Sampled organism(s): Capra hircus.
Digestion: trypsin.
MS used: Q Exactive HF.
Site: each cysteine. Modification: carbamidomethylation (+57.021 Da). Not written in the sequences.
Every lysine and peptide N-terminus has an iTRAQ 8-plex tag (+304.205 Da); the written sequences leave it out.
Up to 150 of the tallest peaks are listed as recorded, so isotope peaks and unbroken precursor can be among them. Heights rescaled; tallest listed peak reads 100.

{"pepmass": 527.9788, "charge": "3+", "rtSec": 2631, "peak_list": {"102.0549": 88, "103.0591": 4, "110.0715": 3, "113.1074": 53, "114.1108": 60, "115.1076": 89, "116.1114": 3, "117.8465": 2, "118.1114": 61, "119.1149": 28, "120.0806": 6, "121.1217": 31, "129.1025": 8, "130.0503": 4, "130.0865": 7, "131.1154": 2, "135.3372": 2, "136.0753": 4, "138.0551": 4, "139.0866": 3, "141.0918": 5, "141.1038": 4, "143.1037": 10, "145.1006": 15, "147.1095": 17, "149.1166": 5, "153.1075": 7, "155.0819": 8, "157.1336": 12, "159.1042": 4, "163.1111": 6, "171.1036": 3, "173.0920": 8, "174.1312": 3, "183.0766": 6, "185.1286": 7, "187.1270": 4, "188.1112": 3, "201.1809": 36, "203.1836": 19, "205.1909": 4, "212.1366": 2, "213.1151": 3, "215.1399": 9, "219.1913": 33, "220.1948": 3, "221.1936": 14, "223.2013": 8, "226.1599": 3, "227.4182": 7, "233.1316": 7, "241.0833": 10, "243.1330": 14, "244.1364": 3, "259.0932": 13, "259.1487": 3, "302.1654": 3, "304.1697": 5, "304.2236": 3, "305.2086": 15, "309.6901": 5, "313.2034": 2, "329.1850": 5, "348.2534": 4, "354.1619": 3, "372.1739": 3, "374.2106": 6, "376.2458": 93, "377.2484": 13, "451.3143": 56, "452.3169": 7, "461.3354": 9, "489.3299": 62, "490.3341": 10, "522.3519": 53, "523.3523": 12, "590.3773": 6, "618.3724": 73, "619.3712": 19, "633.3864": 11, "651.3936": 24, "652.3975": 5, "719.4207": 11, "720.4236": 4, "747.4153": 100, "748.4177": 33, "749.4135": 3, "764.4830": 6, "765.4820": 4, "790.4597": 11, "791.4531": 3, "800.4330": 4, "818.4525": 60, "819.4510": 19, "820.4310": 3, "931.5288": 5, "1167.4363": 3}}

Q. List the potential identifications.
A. ALEEALEAK
Confidence in the match: confident, 99%

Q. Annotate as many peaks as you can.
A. imm(E) at 102.0549 | imm(E) iso1 at 103.0591 | reporter ion at 113.1074 | reporter ion at 114.1108 | reporter ion at 115.1076 | reporter ion at 116.1114 | reporter ion at 118.1114 | reporter ion at 119.1149 | reporter ion at 121.1217 | internal AL-CO at 157.1336 | internal AL at 185.1286 | internal LE-CO at 215.1399 | y1²⁺ at 226.1599 | internal LE at 243.1330 | internal LE iso1 at 244.1364 | internal EE at 259.0932 | intact tag at 305.2086 | a1 at 348.2534 | internal LEE-H2O at 354.1619 | internal LEE at 372.1739 | b1 at 376.2458 | b1 iso1 at 377.2484 | y1 at 451.3143 | y1 iso1 at 452.3169 | a2 at 461.3354 | b2 at 489.3299 | b2 iso1 at 490.3341 | y2 at 522.3519 | y2 iso1 at 523.3523 | a3 at 590.3773 | b3 at 618.3724 | b3 iso1 at 619.3712 | y3-H2O at 633.3864 | y3 at 651.3936 | y3 iso1 at 652.3975 | a4 at 719.4207 | a4 iso1 at 720.4236 | b4 at 747.4153 | b4 iso1 at 748.4177 | y4 at 764.4830 | y4 iso1 at 765.4820 | a5 at 790.4597 | b5-H2O at 800.4330 | b5 at 818.4525 | b5 iso1 at 819.4510 | b6 at 931.5288

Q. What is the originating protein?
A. Myosin-11 (MYH11, A0A452E5B5), residues 1491 to 1499 (other genes whose proteins hold it: 1).